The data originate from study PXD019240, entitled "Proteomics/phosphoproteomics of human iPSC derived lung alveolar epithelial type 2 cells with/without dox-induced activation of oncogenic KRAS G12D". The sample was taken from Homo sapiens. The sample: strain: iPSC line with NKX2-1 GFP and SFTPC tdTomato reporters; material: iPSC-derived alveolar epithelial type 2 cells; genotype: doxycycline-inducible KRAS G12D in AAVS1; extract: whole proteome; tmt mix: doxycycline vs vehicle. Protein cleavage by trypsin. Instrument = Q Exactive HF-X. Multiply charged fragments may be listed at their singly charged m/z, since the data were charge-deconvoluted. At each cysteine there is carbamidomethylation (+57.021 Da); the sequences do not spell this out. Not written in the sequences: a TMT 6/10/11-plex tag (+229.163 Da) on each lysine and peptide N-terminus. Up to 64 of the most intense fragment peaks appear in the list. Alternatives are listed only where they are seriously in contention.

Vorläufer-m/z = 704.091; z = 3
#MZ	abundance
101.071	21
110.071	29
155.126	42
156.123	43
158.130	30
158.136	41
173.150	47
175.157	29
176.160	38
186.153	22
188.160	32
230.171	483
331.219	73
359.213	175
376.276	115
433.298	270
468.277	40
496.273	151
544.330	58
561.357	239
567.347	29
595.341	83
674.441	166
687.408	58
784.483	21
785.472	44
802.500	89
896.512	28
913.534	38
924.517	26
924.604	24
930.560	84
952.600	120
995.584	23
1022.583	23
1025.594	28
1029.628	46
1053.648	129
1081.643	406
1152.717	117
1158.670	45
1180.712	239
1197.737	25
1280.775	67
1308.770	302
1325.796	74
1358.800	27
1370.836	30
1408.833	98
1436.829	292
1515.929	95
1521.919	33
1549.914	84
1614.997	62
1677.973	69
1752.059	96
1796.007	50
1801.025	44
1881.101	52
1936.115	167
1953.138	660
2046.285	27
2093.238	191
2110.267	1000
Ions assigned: [(376.276, "y(1)"), (433.298, "y(2)"), (561.357, "y(3)"), (674.441, "y(4)"), (802.500, "y(5)"), (930.560, "y(6)"), (1029.628, "y(7)"), (1158.670, "y(8)"), (1515.929, "y(9)"), (1614.997, "y(10)"), (1752.059, "y(11)"), (359.213, "b(1)"), (496.273, "b(2)"), (595.341, "b(3)"), (952.600, "b(4)"), (1081.643, "b(5)"), (1180.712, "b(6)"), (1308.770, "b(7)"), (1436.829, "b(8)"), (1549.914, "b(9)"), (1677.973, "b(10)"), (544.330, "y(3)-NH3"), (785.472, "y(5)-NH3"), (913.534, "y(6)-NH3"), (331.219, "a(1)"), (468.277, "a(2)"), (567.347, "a(3)"), (924.604, "a(4)"), (1053.648, "a(5)"), (1152.717, "a(6)"), (1280.775, "a(7)"), (1408.833, "a(8)"), (1521.919, "a(9)"), (2110.267, "precursor"), (101.071, "immonium Q"), (110.071, "immonium H"), (230.171, "cleaved tag")]
Call: EHVKEVQQLQGK 0.99
Monoisotopic mass: 2109.2515 Da
Cleavages seen: 11 of 11
From protein: Ribosome-binding protein 1 (RRBP1, Q9P2E9)
Species: Homo sapiens
Residues the ladder does not order: none